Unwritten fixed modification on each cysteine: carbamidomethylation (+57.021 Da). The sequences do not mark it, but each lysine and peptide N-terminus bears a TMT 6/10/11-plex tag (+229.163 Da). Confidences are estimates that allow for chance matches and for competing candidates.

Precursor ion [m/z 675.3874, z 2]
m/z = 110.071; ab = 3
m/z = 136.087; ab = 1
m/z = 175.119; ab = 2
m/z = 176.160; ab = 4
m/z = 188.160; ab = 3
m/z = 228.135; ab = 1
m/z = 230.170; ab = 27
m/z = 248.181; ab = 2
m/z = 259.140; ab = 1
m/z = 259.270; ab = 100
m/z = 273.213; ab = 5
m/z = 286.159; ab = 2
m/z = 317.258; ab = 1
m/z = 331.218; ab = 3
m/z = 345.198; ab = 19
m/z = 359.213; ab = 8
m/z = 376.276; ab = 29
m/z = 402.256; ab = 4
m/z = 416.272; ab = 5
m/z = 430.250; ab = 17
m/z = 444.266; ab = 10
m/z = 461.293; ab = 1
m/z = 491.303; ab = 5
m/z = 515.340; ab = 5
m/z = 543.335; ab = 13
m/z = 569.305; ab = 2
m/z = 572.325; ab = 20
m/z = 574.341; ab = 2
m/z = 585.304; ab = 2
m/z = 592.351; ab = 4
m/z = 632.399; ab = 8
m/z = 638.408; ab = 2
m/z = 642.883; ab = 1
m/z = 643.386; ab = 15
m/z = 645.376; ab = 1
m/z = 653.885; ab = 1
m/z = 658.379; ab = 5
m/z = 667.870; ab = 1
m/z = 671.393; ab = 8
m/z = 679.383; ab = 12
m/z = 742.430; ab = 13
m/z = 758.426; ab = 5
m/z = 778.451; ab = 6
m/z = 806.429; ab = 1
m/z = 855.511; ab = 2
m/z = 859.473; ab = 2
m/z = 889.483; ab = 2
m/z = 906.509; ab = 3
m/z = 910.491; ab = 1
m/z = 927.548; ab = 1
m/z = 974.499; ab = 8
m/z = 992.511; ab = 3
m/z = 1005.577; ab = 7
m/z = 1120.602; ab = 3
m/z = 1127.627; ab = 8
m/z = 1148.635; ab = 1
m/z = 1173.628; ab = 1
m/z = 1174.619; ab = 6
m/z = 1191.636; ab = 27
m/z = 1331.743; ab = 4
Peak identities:
| m/z | ion |
|---|---|
| 376.28 | y(1) |
| 491.30 | y(2) |
| 592.35 | y(3) |
| 679.38 | y(4) |
| 778.45 | y(5) |
| 906.51 | y(6) |
| 1005.58 | y(7) |
| 345.20 | b(1) |
| 444.27 | b(2) |
| 572.33 | b(3) |
| 671.39 | b(4) |
| 758.43 | b(5) |
| 859.47 | b(6) |
| 974.50 | b(7) |
| 574.34 | y(3)-H2O |
| 889.48 | y(6)-NH3 |
| 416.27 | a(2) |
| 230.17 | whole tag |
Peptide call: DVQVSTDK
How sure: very high, 99%
Alternative assignments: none in contention
Modifications: only the fixed ones | Theoretical neutral mass: 1348.7604 Da | Precursor mass error: -0.1 ppm | Backbone bonds with an ion: 7 of 7 | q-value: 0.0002 | Source protein: Sporulation cortex protein CoxA (coxA, P94446) | Residues whose order the peaks leave open: none

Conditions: The sample was sourced from Bacillus subtilis PY79. The sample: strain: PY79; material: mature spores; extract: high pH reversed-phase peptide fraction; fraction: 2. The peptides result from digestion with trypsin. Recorded on Orbitrap Fusion.